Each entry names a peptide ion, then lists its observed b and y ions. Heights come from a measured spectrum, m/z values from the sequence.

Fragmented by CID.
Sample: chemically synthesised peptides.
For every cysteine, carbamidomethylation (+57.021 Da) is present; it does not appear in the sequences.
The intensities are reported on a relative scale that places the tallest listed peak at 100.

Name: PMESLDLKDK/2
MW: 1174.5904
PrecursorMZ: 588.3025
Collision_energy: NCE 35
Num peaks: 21
229.101 24 b2
262.140 16 y2
358.143 34 b3
390.235 8 y3
409.735 1 y7++
445.175 8 b4
457.736 4 b8++
474.256 16 y8++
503.319 55 y4
515.250 21 b9++
539.776 23 y9++
558.259 19 b5
618.346 24 y5
673.286 45 b6
731.430 19 y6
786.370 9 b7
818.462 58 y7
914.465 12 b8
947.504 100 y8
1029.492 23 b9
1078.545 22 y9

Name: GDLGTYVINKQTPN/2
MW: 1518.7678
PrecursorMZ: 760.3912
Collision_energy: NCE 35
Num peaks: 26
230.114 19 y2
331.161 6 y3
343.161 1 b4
444.209 3 b5
459.220 2 y4
531.285 2 b10++
587.315 11 y5
589.314 7 y10++
595.314 4 b11++
607.272 11 b6
617.825 2 y11++
645.838 10 b12++
674.367 5 y12++
694.364 7 b13++
701.358 26 y6
706.341 18 b7
731.880 18 y13++
814.442 29 y7
819.425 13 b8
913.510 14 y8
933.468 4 b9
1061.563 5 b10
1076.573 8 y9
1177.621 4 y10
1189.621 16 b11
1290.669 100 b12

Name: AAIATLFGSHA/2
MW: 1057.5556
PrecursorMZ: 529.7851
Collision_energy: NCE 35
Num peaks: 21
227.114 10 y2
256.166 16 b3
314.146 9 y3
316.164 1 y6++
327.203 17 b4
371.167 52 y4
402.206 3 y8++
428.250 31 b5
458.748 39 y9++
485.261 100 b10++
494.267 7 y10++
518.236 75 y5
541.334 28 b6
631.320 28 y6
688.403 36 b7
732.367 45 y7
745.424 8 b8
803.405 42 y8
832.456 8 b9
916.489 12 y9
969.515 2 b10

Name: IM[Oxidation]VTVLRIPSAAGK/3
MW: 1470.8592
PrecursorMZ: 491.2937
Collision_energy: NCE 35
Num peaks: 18
261.127 15 b2
360.195 7 b3
400.243 3 y8++
415.252 5 b7++
433.241 1 y5
456.785 4 y9++
461.243 1 b4
471.794 7 b8++
506.319 4 y10++
530.293 8 y6
556.843 25 y11++
560.311 1 b5
606.377 100 y12++
634.873 1 b12++
643.377 3 y7
663.384 1 b13++
679.895 52 y13++
829.496 1 b7

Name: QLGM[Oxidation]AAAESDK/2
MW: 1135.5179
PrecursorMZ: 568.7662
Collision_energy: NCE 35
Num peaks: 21
242.150 8 b2
262.140 5 y2
299.171 4 b3
349.172 24 y3
419.684 6 y8++
446.207 15 b4
448.195 9 y9++
478.214 21 y4
504.737 100 y10++
517.244 18 b5
549.251 60 y5
588.281 14 b6
620.289 34 y6
659.318 15 b7
691.326 40 y7
788.361 16 b8
838.361 19 y8
875.393 5 b9
895.383 46 y9
990.420 5 b10
1008.467 4 y10

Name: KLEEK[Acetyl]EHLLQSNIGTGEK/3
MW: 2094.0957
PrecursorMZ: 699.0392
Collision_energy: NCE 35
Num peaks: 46
242.186 3 b2
246.127 2 y5++
250.639 1 b4++
276.155 2 y2
302.669 2 y6++
333.177 5 y3
335.692 1 b5++
359.690 2 y7++
371.229 2 b3
400.213 3 b6++
403.206 3 y8++
434.225 5 y4
467.235 2 y9++
468.743 45 b7++
491.246 19 y5
500.271 7 b4
523.777 4 y10++
525.285 30 b8++
580.320 6 y11++
581.827 43 b9++
604.330 7 y6
645.856 41 b10++
648.849 14 y12++
670.377 13 b5
689.372 6 b11++
713.370 8 y13++
718.373 9 y7
746.394 10 b12++
798.423 15 y14++
799.420 12 b6
802.936 14 b13++
805.405 38 y8
831.446 4 b14++
862.944 14 y15++
881.970 10 b15++
910.481 6 b16++
927.466 59 y16++
933.464 35 y9
936.479 18 b7
975.002 25 b17++
984.008 100 y17++
1046.548 35 y10
1049.563 4 b8
1159.632 7 y11
1162.647 4 b9
1296.691 2 y12

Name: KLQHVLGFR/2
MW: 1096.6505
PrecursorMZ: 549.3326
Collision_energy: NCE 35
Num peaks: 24
175.119 14 y1
242.186 12 b2
246.650 5 y4++
254.156 2 b4++
296.184 2 y5++
303.690 3 b5++
322.187 6 y2
360.232 2 b6++
364.714 26 y6++
370.245 14 b3
379.209 38 y3
428.743 10 y7++
462.277 11 b8++
485.285 84 y8++
492.293 86 y4
507.304 24 b4
591.361 47 y5
606.372 23 b5
719.456 17 b6
728.420 100 y6
776.478 6 b7
856.479 71 y7
923.546 17 b8
969.563 42 y8

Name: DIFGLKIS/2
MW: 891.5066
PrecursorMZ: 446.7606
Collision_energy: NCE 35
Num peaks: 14
219.134 6 y2
229.118 38 b2
332.705 16 y6++
347.229 13 y3
376.187 16 b3
389.247 2 y7++
394.239 3 b7++
433.208 5 b4
460.313 5 y4
517.334 27 y5
546.292 13 b5
664.403 100 y6
674.387 9 b6
787.471 23 b7

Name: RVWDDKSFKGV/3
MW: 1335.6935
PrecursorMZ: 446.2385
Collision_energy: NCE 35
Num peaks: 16
128.592 4 b2++
175.108 3 y2
225.639 6 y4++
256.177 2 b2
269.155 2 y5++
303.203 3 y3
333.203 11 y6++
390.716 100 y7++
450.271 1 y4
517.756 1 b8++
537.303 20 y5
557.283 63 b4
581.804 15 b9++
610.315 4 b10++
672.310 11 b5
800.405 1 b6